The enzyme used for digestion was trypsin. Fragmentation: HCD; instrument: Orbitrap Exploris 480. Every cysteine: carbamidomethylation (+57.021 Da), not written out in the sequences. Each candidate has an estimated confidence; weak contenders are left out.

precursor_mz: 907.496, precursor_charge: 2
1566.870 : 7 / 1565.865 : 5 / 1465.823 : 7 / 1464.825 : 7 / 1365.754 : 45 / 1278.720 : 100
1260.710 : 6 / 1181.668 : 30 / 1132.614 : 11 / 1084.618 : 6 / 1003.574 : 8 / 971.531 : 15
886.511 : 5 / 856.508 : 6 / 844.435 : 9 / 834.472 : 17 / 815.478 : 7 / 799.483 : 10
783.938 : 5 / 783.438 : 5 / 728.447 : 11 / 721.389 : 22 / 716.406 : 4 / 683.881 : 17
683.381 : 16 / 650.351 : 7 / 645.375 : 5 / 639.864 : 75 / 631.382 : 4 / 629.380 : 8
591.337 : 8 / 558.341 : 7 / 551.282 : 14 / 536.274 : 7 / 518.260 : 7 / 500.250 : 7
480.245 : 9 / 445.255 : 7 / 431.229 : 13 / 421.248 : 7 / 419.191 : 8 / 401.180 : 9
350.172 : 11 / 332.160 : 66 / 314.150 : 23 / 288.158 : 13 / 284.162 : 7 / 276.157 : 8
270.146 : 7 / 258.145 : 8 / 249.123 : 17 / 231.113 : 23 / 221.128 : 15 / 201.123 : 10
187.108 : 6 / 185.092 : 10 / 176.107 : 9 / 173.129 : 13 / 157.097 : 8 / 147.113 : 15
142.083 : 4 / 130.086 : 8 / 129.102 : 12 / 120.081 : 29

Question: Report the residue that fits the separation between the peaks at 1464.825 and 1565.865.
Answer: The gap comes to 101.040. The residue that fits is threonine (T), residue mass 101.048.

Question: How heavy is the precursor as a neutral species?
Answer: 1812.977 Da, found by subtracting 1.00728 from the m/z and multiplying the difference by 2.

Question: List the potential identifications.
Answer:
1) FTTVSPPLHIAVAGFEK	0.99

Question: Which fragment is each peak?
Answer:
y12	1278.720
y12++	639.864
b3-H2O	332.160
y13	1365.754
y11	1181.668
Imm-F	120.081
b2-H2O	231.113
y7	721.389
y8	834.472
y13++ M+1	683.881
b2	249.123
y13++	683.381
y9	971.531
a2	221.128
y1	147.113
y5	551.282
b4-H2O	431.229
internal TVS	288.158
internal TV-CO	173.129
y1-H2O	129.102
b3	350.172
internal TV	201.123
internal SP	185.092
y4	480.245
y2-H2O	258.145
y11++	591.337
internal SP-CO	157.097
y1-NH3	130.086
internal PPLHIA	629.380
y2	276.157
internal PPLH	445.255
internal PPLHI	558.341
y14 M+1	1465.823
y6	650.351
y14	1464.825
y15 M+1	1566.870
internal TVS-H2O	270.146
b5	536.274
b5-H2O	518.260
internal VSP	284.162
y10	1084.618
internal VS	187.108
y12-H2O	1260.710
y15	1565.865
y15++ M+1	783.938
y15++	783.438